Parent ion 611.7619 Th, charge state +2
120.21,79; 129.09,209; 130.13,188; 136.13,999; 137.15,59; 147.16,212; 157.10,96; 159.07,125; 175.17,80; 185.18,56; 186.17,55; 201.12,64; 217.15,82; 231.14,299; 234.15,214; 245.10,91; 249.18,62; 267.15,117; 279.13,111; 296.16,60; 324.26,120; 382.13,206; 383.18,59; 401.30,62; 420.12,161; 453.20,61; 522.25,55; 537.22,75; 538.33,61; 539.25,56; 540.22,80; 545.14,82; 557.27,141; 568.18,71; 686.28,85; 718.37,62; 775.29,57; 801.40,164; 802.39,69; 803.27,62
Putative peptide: (-17.03)-QFYDEHWSK
Match probability: 0.99
Runners-up: none
Theoretical neutral mass: 1221.5091 Da | Mass error: +0.1 ppm | Taxon: Mus musculus | Precursor neutral mass: 1221.509 Da
Peak identities:
120.21,79 = imm. F; 129.09,209 = y1-18; 130.13,188 = ?; 136.13,999 = imm. Y; 137.15,59 = ?; 147.16,212 = y1; 157.10,96 = ?; 159.07,125 = imm. W; 175.17,80 = ?; 185.18,56 = ?; 186.17,55 = ?; 201.12,64 = ?; 217.15,82 = y2-17; 231.14,299 = a2; 234.15,214 = y2; 245.10,91 = ?; 249.18,62 = ?; 267.15,117 = ?; 279.13,111 = y4(2+); 296.16,60 = ?; 324.26,120 = ?; 382.13,206 = ?; 383.18,59 = ?; 401.30,62 = y6(2+); 420.12,161 = y3; 453.20,61 = ?; 522.25,55 = ?; 537.22,75 = b4; 538.33,61 = ?; 539.25,56 = ?; 540.22,80 = y4-17; 545.14,82 = ?; 557.27,141 = y4; 568.18,71 = ?; 686.28,85 = y5; 718.37,62 = ?; 775.29,57 = a6; 801.40,164 = y6; 802.39,69 = y6 13C; 803.27,62 = b6

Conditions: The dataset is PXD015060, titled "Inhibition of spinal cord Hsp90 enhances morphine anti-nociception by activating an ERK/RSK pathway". The biological source of the sample is Mus musculus. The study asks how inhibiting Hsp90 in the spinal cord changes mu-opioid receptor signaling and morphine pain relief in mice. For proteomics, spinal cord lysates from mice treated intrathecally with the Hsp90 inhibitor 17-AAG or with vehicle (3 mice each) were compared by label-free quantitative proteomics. Experimental condition: material: spinal cord lysate; extract: SDS-PAGE gel slice, in-gel trypsin digest. The peptides were measured on Orbitrap Fusion Lumos. MS2 resolution: low (0.5 m/z tolerance).